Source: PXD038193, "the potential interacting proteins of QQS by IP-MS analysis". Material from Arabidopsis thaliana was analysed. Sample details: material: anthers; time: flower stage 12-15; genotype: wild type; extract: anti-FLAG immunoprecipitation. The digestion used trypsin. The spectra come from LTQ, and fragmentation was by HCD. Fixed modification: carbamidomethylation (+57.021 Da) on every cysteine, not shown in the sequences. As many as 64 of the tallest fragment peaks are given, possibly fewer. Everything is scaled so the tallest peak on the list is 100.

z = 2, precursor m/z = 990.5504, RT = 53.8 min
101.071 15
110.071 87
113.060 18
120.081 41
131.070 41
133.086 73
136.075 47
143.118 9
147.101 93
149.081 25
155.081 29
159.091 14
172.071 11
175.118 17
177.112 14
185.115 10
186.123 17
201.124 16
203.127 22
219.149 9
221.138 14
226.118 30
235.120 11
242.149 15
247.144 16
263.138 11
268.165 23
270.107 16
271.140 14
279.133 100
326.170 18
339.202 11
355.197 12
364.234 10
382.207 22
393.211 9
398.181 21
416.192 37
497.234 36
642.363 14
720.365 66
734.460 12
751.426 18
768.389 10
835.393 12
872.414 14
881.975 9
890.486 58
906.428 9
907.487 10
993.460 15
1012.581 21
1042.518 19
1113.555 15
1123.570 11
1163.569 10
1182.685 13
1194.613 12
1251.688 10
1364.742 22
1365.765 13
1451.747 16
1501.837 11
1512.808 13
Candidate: LSPGLNDTGISGIILLHPY - 90%
Modifications: none
Molecular formula: C91H146N22O27
Theoretical neutral mass: 1979.0728 Da
Precursor mass error: +6.8 ppm
Matched intensity: 37%
Protein match: Probable carboxylesterase 12 (CXE12, Q9SMN0)
Identified fragments:
| m/z | ion |
|---|---|
| 279.133 | y2 |
| 416.192 | y3 |
| 642.363 | y5 |
| 1012.581 | y9 |
| 1182.685 | y11 |
| 1512.808 | y14 |
| 890.486 | y17++ |
| 201.124 | b2 |
| 355.197 | b4 |
| 398.181 | y3-H2O |
| 881.975 | y17-NH3++ |
| 268.165 | internal PGL |
| 364.234 | internal LLH |
| 382.207 | internal PGLN |
| 497.234 | internal PGLND |
| 110.071 | imm H |
| 136.075 | imm Y |